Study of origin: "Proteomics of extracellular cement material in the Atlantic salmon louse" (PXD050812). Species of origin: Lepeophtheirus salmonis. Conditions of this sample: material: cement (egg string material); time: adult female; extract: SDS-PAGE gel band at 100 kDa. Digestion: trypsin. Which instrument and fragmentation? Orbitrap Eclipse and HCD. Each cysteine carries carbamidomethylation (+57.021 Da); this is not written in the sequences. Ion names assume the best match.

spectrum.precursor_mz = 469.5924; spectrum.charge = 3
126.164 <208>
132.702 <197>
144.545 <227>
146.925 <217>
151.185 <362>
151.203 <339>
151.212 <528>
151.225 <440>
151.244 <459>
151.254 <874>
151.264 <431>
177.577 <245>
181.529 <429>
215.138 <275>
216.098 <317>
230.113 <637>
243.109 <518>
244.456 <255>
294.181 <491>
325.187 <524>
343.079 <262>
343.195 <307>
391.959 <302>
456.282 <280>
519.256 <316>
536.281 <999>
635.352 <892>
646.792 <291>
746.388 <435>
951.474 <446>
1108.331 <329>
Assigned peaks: y4 = 536.28, y5 = 635.35, b3-18 = 325.19, y2 = 294.18, y8 = 951.47, y6-17 = 746.39, y4-17 = 519.26, b3 = 343.20, b4 = 456.28, b2 = 215.14
Rank 1: ITQLTSQVNQFK
Posterior probability: 99%
Not ruled out: none in contention
Mods: none; Precursor mass error: -0.8 ppm; Matched intensity: 39%; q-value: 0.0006; Stretches of unproven order: I1-T2, T5-Q7, N9-Q10, F11-K12